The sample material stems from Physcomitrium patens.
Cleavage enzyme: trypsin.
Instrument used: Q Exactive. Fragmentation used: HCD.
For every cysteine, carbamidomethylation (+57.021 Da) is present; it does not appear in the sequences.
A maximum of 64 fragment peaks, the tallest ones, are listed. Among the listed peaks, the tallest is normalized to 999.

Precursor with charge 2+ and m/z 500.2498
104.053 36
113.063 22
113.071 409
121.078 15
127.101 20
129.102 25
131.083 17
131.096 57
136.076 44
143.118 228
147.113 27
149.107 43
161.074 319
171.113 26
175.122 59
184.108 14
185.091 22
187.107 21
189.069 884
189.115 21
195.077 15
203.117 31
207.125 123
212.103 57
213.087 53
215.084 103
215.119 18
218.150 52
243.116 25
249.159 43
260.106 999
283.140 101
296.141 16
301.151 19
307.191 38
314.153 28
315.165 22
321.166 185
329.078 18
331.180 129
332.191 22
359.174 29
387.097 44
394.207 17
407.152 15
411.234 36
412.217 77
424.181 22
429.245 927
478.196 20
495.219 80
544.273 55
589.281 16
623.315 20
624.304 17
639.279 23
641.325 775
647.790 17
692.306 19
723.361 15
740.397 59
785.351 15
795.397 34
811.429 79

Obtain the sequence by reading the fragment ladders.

The precursor, m/z 500.2498 with charge state 2+, has neutral mass 998.485 Da.

We read the y series from the C-terminus, starting from water plus a proton (19.018):
y1 147.113: +128.095 = K
y2 218.150: +71.037 = A
y3 332.191: +114.041 = N
y4 429.245: +97.054 = P
y5 544.273: +115.028 = D
y6 641.325: +97.052 = P
y7 740.397: +99.072 = V
y8 811.429: +71.032 = A
From the final y ion to the whole peptide (MH+): 188.06 = maybe G + M, or S + T; order not shown

Series: b; read from: N-terminus; start: a proton (1.007):
b2 189.069: +188.062 = maybe G + M, or S + T; order not shown
b3 260.106: +71.037 = A
b4 359.174: +99.068 = V

The steps fix [188.062]AVPDPNAK, where a mass stands for residues that they leave open.

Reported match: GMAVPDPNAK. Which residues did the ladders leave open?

Gap 188.062 -> GM (188.062)
The peptide's calculated mass is 998.486 Da.

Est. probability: 0.99
Peak annotations: immonium M (104.053), y1-H2O (129.102), internal AV-CO (143.118), y1 (147.113), a2 (161.074), internal AV (171.113), internal PN-CO (184.108), internal PD-CO (185.091), b2 (189.069), internal PN (212.103), internal PD (213.087), y2 (218.150), b3 (260.106), internal PNA (283.140), y3-NH3 (315.165), y6++ (321.166), a4 (331.180), y3 (332.191), b4 (359.174), y4-H2O (411.234), y4-NH3 (412.217), internal PDPN (424.181), y4 (429.245), internal PDPNA (495.219), y5 (544.273), y6-H2O (623.315), y6-NH3 (624.304), y6 (641.325), y7-NH3 (723.361), y7 (740.397), y8 (811.429)